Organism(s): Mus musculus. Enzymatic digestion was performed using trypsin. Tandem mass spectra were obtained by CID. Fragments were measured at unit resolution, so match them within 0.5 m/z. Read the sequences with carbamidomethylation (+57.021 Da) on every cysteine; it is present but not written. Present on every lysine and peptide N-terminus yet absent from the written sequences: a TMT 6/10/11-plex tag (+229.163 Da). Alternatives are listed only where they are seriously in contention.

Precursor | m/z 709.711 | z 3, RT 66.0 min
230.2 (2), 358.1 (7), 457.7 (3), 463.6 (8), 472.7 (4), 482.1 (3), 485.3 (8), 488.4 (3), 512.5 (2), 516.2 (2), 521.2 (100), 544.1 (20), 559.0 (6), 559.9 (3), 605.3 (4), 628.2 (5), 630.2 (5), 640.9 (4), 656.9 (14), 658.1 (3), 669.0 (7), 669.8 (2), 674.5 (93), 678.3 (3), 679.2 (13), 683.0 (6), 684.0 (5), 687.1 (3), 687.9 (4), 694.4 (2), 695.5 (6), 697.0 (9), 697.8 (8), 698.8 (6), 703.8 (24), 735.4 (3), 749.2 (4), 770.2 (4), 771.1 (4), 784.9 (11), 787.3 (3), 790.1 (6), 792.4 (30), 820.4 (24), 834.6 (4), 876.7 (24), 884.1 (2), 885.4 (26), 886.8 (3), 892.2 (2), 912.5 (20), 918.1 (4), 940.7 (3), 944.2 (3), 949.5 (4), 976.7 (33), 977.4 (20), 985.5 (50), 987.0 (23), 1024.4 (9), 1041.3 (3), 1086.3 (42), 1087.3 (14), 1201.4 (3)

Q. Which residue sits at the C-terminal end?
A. Arginine, written R.

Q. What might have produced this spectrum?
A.
  QGELLRDPAQCAAIAER - secure, 99%

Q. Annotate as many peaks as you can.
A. {"y5": 559.0, "y6": 630.2, "y7": 790.1, "y8": 918.1, "y10": 1086.3, "y11": 1201.4, "y12 2+": 679.2, "y14 2+": 792.4, "y16 2+": 885.4, "b1": 358.1, "b3": 544.1, "b5": 770.2, "b7": 1041.3, "b7 2+": 521.2, "b9 2+": 605.3, "b11 2+": 749.2, "b12 2+": 784.9, "b13 2+": 820.4, "b15 2+": 912.5, "b16 2+": 976.7, "b7-NH3": 1024.4, "a3": 516.2, "prec-H2O 3+": 703.8, "y10 M+1": 1087.3}

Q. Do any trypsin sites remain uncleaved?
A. No cut occurred after R6, so the count is 1.

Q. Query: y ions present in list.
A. y5, y6, y7, y8, y10, y11, y12, y14 and y16.

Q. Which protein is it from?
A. NudC domain-containing protein 1 (Nudcd1, Q6PIP5), residues 365 to 381.

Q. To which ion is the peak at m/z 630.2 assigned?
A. Identity of m/z 630.2: y6 - the last 6 residues (AAIAER), charge 1+.